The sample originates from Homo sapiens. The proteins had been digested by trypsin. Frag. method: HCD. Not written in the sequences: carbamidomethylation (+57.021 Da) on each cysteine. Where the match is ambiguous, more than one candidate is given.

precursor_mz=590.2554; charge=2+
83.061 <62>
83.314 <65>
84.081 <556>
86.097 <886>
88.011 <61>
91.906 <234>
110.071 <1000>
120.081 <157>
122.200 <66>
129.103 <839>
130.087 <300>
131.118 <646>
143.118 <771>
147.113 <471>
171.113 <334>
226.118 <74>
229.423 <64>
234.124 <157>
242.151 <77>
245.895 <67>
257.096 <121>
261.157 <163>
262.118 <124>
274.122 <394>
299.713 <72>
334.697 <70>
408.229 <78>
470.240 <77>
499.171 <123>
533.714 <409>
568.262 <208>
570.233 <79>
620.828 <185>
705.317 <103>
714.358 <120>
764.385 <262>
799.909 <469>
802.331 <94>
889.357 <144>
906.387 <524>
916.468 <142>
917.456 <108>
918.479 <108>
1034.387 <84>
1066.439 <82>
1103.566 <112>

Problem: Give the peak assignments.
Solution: y_1+ +K (147.113) | y_2+ +N (261.157) | y_3+ +F (408.229) | y_4+ +C (568.262) | y_5+ +H (705.317) | y_7+ +SN (906.387) | y_8+ +C (1066.439) | y_8++ (533.714) | b_2+ +LC (274.122) | y_1-H2O+ (129.103) | y_1-NH3+ (130.087) | y_6-NH3+ (802.331) | y_7-NH3+ (889.357) | FN-CO internal (234.124) | FN internal (262.118) | CSNH internal (499.171) | immonium K-NH3 (84.081) | immonium L/I (86.097) | immonium H (110.071) | immonium F (120.081)

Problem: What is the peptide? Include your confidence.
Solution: LCSNHCFNK (very strong)

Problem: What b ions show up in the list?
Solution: b2.

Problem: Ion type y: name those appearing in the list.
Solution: y1, y2, y3, y4, y5, y7 and y8.